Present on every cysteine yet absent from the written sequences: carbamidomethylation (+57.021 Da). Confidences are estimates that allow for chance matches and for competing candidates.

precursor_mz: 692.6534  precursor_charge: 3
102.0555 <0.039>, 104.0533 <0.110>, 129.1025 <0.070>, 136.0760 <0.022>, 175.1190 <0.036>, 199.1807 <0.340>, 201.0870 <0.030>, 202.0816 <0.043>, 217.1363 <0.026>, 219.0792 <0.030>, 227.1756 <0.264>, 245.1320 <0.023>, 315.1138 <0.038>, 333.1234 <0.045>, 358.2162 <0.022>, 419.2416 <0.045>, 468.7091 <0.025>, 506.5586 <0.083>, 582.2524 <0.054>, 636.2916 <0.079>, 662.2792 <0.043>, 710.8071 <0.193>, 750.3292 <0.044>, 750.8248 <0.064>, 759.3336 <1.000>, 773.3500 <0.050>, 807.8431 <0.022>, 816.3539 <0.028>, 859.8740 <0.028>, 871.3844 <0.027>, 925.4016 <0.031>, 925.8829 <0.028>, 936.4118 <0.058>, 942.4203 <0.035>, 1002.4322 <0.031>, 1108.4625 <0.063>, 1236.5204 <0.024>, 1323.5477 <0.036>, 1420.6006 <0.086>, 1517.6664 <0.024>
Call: IIMSNPPSQGDYHGCPFR
Estimated probability: 99%
Formula: C90H134N26O27S2
Calculated mass: 2074.9353 Da
Precursor error: +1.5 ppm
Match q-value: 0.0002
Peaks accounted for:
175.1190 → y1
419.2416 → y3
636.2916 → y5
773.3500 → y6
936.4118 → y7
468.7091 → y7++
1108.4625 → y9
1236.5204 → y10
1323.5477 → y11
662.2792 → y11++
1420.6006 → y12
710.8071 → y12++
1517.6664 → y13
759.3336 → y13++
816.3539 → y14++
859.8740 → y15++
227.1756 → b2
358.2162 → b3
750.3292 → y13-H2O++
750.8248 → y13-NH3++
807.8431 → y14-NH3++
942.4203 → b17-H2O++
199.1807 → a2
202.0816 → int. SN
217.1363 → int. IM-CO
219.0792 → int. MS
245.1320 → int. IM
315.1138 → int. GCP
333.1234 → int. MSN
582.2524 → int. PPSQGD
104.0533 → imm M
136.0760 → imm Y

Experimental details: The sample: organism: Gallus gallus; fraction: high-pH fraction 7. Digestion protease: trypsin. Spectra were acquired by HCD fragmentation; the instrument was Q Exactive.